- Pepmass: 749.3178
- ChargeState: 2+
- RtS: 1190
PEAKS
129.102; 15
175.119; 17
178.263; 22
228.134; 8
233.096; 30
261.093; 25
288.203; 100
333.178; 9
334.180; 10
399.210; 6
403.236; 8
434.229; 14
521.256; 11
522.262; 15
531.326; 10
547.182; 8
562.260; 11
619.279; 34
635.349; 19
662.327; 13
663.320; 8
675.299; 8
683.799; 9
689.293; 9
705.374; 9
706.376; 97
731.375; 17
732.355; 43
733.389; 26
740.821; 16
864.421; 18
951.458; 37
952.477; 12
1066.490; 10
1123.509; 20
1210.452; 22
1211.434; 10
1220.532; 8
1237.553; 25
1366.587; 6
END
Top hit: MENGDSMSDKDLR
Reliability: high
Not ruled out: none
Mods: none; Formula: C57H96N18O25S2; Theoretical neutral mass: 1496.6235 Da; Intensity explained: 54%; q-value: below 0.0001; Order not fixed by the main ion series: S8-D9
Explained peaks: 175.12: y1, 233.10: a2, 261.09: b2, 288.20: y2, 403.24: y3, 531.33: y4, 547.18: b5, 562.26: y10²⁺, 619.28: y11²⁺, 675.30: y12-NH3²⁺, 683.80: y12²⁺, 733.39: y6, 864.42: y7, 951.46: y8, 1066.49: y9, 1123.51: y10, 1210.45: b11, 1220.53: y11-NH3, 1237.55: y11, 1366.59: y12

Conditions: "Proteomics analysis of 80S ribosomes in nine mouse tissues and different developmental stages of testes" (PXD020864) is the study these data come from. Source organism: Mus musculus. The sample: material: kidney; time: adult; extract: 80S ribosome (monosome) proteins. Enzyme used for proteolysis: trypsin. Acquisition details: instrument Orbitrap Fusion Lumos, fragmentation HCD.